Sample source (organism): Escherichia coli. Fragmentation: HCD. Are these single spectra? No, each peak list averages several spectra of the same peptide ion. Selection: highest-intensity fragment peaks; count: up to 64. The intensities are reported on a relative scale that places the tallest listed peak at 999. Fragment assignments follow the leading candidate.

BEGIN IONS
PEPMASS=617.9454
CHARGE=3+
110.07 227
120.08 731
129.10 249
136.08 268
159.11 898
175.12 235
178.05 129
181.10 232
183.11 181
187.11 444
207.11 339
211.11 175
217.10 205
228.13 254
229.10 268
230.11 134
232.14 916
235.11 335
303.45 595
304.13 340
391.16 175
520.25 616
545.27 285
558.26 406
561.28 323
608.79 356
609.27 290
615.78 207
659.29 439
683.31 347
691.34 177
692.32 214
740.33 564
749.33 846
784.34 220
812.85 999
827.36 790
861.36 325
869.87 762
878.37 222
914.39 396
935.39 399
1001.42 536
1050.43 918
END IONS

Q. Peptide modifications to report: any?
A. No, none to report.

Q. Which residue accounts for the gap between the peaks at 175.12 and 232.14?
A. The difference is 57.02, which corresponds to glycine (G), residue mass 57.02.

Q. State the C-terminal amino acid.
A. Arginine, written R.

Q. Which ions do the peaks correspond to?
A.
ion	m/z
imm Y	136.08
y1	175.12
b2-NH3	211.11
b2	228.13
y2	232.14
y5	545.27
y10 2+	558.26
y11 2+	615.78
y12 2+	659.29
y14 2+	784.34
y15 2+	812.85
y16-NH3 2+	861.36
y16 2+	869.87

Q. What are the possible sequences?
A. INGSYSDQGNRDTPDGR
Probability correct: 99%